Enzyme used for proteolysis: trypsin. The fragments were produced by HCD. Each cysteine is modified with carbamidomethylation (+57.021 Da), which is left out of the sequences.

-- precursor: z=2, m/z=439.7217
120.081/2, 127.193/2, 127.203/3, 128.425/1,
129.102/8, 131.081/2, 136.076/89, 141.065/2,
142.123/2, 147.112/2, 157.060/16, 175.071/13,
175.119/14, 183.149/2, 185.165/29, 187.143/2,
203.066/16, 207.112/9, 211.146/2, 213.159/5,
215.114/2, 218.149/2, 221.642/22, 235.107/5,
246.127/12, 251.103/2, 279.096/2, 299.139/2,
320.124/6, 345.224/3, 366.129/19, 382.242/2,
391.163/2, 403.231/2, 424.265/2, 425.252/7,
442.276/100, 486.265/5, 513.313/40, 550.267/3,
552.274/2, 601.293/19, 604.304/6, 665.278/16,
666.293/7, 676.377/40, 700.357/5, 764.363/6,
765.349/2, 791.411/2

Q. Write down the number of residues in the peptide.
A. Peptide length = 8 residues.

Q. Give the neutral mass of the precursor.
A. The calculation (m/z − 1.00728) × 2 returns 877.429 Da.

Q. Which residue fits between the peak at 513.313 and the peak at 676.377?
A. Gap 163.064: tyrosine (Y), residue mass 163.063.

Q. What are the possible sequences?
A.
- SDYAPLGR - 0.99

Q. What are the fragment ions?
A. Y immonium at 136.076; a2 at 175.071; y1 at 175.119; internal-PL-CO at 183.149; b2 at 203.066; internal-YA-CO at 207.112; internal-PL at 211.146; y2-NH3 at 215.114; y4++ at 221.642; internal-YA at 235.107; internal-DY-CO at 251.103; internal-DY at 279.096; y3 at 345.224; b3 at 366.129; y4-H2O at 424.265; y4-NH3 at 425.252; y4 at 442.276; y5 at 513.313; y6 at 676.377; y7 at 791.411